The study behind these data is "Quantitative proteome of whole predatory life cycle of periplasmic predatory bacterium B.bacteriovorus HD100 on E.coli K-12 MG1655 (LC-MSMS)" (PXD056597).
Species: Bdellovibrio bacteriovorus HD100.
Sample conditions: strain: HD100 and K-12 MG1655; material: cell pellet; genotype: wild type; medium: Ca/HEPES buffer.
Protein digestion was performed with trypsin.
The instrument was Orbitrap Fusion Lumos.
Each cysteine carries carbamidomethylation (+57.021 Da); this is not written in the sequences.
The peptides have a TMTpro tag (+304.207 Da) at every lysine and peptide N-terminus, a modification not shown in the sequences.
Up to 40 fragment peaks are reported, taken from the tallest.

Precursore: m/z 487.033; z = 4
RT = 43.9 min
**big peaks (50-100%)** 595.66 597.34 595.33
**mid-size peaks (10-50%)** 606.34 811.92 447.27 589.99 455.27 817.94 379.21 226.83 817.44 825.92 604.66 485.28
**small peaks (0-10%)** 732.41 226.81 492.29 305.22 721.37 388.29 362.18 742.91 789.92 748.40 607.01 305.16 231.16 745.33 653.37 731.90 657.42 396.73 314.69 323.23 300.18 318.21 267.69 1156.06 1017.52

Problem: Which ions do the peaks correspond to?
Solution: b(1)++ = 231.16 | y(2)-NH3 = 305.16 | intact tag = 305.22 | y(3)-NH3 = 362.18 | y(3) = 379.21 | b(4)++ = 396.73 | b(6)+++ = 447.27 | b(7)+++ = 485.28 | y(4) = 492.29 | y(5) = 606.34 | y(6) = 721.37 | y(10)++ = 742.91

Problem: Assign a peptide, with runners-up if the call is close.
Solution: RTTEKDNLGFR
Confidence: secure, 99%

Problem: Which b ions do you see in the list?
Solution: b1, b4, b6 and b7.

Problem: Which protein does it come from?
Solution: Putative lipoprotein (Bd2031, Q6MLH9), residues 45 to 55.

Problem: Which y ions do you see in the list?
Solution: y3, y4, y5, y6 and y10.

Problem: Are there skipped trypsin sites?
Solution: Count: 2. Location: after R1 and K5.